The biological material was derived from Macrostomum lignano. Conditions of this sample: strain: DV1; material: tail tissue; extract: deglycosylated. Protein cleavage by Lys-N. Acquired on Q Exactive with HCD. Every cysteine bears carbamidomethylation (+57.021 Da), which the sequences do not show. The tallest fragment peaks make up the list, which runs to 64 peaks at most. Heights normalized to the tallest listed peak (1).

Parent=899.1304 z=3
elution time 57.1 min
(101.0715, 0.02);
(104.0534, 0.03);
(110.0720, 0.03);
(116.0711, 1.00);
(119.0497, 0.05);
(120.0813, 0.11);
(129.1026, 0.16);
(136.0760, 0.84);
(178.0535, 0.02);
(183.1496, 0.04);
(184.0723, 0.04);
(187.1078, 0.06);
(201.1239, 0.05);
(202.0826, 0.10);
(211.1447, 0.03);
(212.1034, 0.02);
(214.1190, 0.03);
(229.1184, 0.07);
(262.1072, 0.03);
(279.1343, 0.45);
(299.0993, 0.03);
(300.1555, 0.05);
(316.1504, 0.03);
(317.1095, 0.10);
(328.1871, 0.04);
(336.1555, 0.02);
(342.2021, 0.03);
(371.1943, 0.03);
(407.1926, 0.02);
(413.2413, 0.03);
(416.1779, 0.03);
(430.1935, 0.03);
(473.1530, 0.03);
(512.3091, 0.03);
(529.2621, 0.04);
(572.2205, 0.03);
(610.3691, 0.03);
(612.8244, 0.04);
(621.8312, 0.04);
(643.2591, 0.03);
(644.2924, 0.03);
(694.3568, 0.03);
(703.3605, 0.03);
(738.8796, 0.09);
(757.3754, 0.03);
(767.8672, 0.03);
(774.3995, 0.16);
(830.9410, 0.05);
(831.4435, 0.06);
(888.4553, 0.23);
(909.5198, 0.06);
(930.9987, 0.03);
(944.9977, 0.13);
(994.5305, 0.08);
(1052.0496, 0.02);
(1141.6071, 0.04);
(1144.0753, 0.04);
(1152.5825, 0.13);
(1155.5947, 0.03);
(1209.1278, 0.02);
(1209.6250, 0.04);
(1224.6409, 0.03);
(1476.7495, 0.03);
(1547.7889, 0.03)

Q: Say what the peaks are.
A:
116.0711: y1
136.0760: immonium Y
279.1343: y2
888.4553: b16^2+
774.3995: b14^2+
1152.5825: b21^2+
944.9977: b17^2+
202.0826: internal NS
317.1095: internal NSD
738.8796: b13^2+
994.5305: b18^2+
229.1184: internal ID
831.4435: b15^2+ isotope
909.5198: b8
300.1555: internal EGI
830.9410: b15^2+
201.1239: internal ID-28
1144.0753: b21-17^2+
1209.6250: b22^2+ isotope
1141.6071: b10
612.8244: b11-18^2+
183.1496: internal LP-28
328.1871: internal DLV
184.0723: internal NS-18
621.8312: b11^2+
416.1779: internal VNSD
430.1935: internal NSDI
703.3605: b12^2+
211.1447: internal LP
214.1190: internal VN
371.1943: internal AAID
299.0993: internal NSD-18
1224.6409: b11-18
316.1504: internal SDI
694.3568: b12-18^2+
1476.7495: b13
1547.7889: b14
342.2021: internal IDL
413.2413: internal AIDL
104.0534: immonium M
610.3691: b5
336.1555: internal TYA
1209.1278: b22^2+
407.1926: internal TYAA

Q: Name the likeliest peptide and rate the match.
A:
1) KLPRDEGITMTYAAIDLVNSDIYP | 0.99